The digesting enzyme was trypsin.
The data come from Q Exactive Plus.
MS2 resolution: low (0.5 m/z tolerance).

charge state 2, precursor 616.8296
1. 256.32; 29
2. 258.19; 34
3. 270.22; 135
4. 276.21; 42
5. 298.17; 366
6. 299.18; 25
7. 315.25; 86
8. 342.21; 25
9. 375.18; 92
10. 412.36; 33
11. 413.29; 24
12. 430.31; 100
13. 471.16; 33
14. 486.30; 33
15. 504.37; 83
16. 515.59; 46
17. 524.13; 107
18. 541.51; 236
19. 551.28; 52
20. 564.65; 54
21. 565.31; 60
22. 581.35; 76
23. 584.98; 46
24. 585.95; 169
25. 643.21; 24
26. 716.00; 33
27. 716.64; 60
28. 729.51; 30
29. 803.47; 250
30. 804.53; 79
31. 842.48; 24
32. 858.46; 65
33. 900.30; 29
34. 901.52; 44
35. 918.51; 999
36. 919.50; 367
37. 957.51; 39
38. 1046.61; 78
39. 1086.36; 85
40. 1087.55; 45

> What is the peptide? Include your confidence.
WKDSVLEVEK
ID confidence: 99%

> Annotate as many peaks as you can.
y2 at 276.21; y3 at 375.18; y4 at 504.37; y6 at 716.64; y7 at 803.47; y8 at 918.51; y9 at 1046.61; y9(2+) at 524.13; b2 at 315.25; b3 at 430.31; b6 at 729.51; b7 at 858.46; b8 at 957.51; b9 at 1086.36; y2-18 at 258.19; y4-18 at 486.30; y8-17 at 901.52; b2-17 at 298.17; b3-18 at 412.36; y7+i at 804.53; y8+i at 919.50; b9+i at 1087.55